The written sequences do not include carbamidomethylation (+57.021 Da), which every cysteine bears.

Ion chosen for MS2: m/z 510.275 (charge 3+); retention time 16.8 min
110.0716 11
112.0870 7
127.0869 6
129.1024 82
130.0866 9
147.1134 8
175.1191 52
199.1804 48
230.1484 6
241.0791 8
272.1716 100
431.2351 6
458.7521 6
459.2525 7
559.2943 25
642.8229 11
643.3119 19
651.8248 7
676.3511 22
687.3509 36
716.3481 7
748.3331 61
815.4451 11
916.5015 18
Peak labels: {"112.0870": "imm(R-NH3)", "175.1191": "y1+", "199.1804": "a2+", "230.1484": "internal TK", "431.2351": "y3+", "458.7521": "y7++", "459.2525": "y7++ iso1", "559.2943": "y4+", "642.8229": "y10-H2O++", "643.3119": "y10-NH3++", "651.8248": "y10++", "687.3509": "y5+", "815.4451": "y6+", "916.5015": "y7+"}
Interpretation: LLQEETKQQQQR
Probability: 0.99
Next best: none in contention
Modified residues: none | Elemental formula: C63H109N21O23 | Protein: AAA+ ATPase domain-containing protein (DPMN_129490, A0A9D4JYB0) | Protein positions: 113-124 | Species: Dreissena polymorpha | Measured neutral mass: 1527.803 Da | Order not shown by the fragments: Q3-E5

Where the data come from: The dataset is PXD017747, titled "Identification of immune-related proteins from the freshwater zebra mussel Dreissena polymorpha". The sample analysed here came from Dreissena polymorpha. The protein sample was treated with trypsin for digestion. The spectra were recorded on Q Exactive HF.